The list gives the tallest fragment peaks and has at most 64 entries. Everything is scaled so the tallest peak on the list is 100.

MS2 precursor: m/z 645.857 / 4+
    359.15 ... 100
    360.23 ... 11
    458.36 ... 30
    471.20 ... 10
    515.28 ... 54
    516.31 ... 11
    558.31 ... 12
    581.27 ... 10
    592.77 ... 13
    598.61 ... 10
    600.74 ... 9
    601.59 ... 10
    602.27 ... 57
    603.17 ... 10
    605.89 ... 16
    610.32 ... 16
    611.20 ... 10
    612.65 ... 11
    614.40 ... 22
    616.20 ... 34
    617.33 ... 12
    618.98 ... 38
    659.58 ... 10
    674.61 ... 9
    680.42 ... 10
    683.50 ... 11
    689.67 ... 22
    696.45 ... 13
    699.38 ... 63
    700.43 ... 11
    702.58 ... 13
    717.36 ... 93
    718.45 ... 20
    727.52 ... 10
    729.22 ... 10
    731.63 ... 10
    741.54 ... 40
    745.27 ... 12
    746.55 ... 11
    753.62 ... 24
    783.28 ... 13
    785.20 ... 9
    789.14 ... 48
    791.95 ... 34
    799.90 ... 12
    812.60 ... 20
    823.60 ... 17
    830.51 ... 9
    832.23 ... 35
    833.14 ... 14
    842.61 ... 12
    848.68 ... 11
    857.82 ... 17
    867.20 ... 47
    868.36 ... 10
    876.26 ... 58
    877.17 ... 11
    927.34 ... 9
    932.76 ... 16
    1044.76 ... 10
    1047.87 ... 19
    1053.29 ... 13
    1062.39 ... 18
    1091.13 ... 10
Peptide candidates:
1) KYLLLLLGGFQEC(cam)EDATLGVLAR selected as M+1 (prob. 0.70)
Precursor neutral mass: 2579.399 Da (M+1 peak)
Peak identities:
    359.15 ... 100 = y3
    360.23 ... 11 = y3+i
    458.36 ... 30 = y4
    471.20 ... 10 = none
    515.28 ... 54 = y5
    516.31 ... 11 = y5+i
    558.31 ... 12 = none
    581.27 ... 10 = none
    592.77 ... 13 = none
    598.61 ... 10 = none
    600.74 ... 9 = none
    601.59 ... 10 = none
    602.27 ... 57 = none
    603.17 ... 10 = none
    605.89 ... 16 = none
    610.32 ... 16 = none
    611.20 ... 10 = none
    612.65 ... 11 = none
    614.40 ... 22 = b5-17
    616.20 ... 34 = none
    617.33 ... 12 = none
    618.98 ... 38 = none
    659.58 ... 10 = none
    674.61 ... 9 = none
    680.42 ... 10 = none
    683.50 ... 11 = none
    689.67 ... 22 = none
    696.45 ... 13 = none
    699.38 ... 63 = none
    700.43 ... 11 = none
    702.58 ... 13 = none
    717.36 ... 93 = none
    718.45 ... 20 = none
    727.52 ... 10 = b6-17
    729.22 ... 10 = none
    731.63 ... 10 = y13^2
    741.54 ... 40 = none
    745.27 ... 12 = none
    746.55 ... 11 = none
    753.62 ... 24 = none
    783.28 ... 13 = none
    785.20 ... 9 = none
    789.14 ... 48 = none
    791.95 ... 34 = none
    799.90 ... 12 = none
    812.60 ... 20 = none
    823.60 ... 17 = none
    830.51 ... 9 = none
    832.23 ... 35 = none
    833.14 ... 14 = none
    842.61 ... 12 = none
    848.68 ... 11 = none
    857.82 ... 17 = none
    867.20 ... 47 = none
    868.36 ... 10 = none
    876.26 ... 58 = none
    877.17 ... 11 = none
    927.34 ... 9 = none
    932.76 ... 16 = none
    1044.76 ... 10 = y10
    1047.87 ... 19 = none
    1053.29 ... 13 = none
    1062.39 ... 18 = none
    1091.13 ... 10 = none

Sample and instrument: Species in the dataset: Mus musculus and Rattus norvegicus. Recorded for this sample: material: brain membrane fraction; treatment: affinity purification with anti-NRX1A; method: Orbitrap Elite, CID top10. Protease for the digest: trypsin. Fragment tolerance: 0.5 m/z.